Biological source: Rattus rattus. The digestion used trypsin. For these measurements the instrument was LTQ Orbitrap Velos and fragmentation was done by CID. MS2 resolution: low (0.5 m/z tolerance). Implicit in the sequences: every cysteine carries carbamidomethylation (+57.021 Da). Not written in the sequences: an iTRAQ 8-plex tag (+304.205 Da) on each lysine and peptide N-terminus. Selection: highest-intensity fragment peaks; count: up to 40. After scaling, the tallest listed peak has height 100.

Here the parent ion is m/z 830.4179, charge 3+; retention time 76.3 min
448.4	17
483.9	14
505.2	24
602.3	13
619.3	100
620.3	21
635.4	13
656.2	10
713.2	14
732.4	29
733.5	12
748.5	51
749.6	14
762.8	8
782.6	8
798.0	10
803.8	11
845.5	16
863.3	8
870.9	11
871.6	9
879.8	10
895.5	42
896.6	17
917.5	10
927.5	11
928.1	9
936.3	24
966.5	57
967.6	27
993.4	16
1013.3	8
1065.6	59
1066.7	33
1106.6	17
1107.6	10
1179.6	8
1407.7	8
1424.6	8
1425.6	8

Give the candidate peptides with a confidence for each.
GDSALFAVNGFNM[Oxidation]LINGGSER (almost certain, 99%)

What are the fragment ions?
448.4 -> y4 or b6^2, 483.9 -> b7^2, 505.2 -> y5, 602.3 -> y6-NH3, 619.3 -> y6, 620.3 -> y6 13C, 635.4 -> b4, 656.2 -> y12^2, 713.2 -> y13^2, 732.4 -> y7, 733.5 -> y7 13C, 748.5 -> b5, 762.8 -> y14^2, 798.0 -> y15^2, 845.5 -> y8, 871.6 -> y16^2, 879.8 -> b14^2, 895.5 -> b6, 896.6 -> b6 13C, 928.1 -> y17^2, 936.3 -> b15^2, 966.5 -> b7, 967.6 -> b7 13C, 993.4 -> b16^2, 1065.6 -> b8, 1066.7 -> b8 13C, 1106.6 -> y10, 1107.6 -> y10 13C, 1179.6 -> b9, 1407.7 -> y13-NH3, 1424.6 -> y13, 1425.6 -> y13 13C

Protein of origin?
Microtubule-associated protein 1B (Map1b, P15205, Rattus norvegicus), residues 270 to 290.

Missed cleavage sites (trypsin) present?
Missed cleavages: none.

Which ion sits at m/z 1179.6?
m/z 1179.6 is due to b9, that is, the first 9 residues (GDSALFAVN), charge 1+.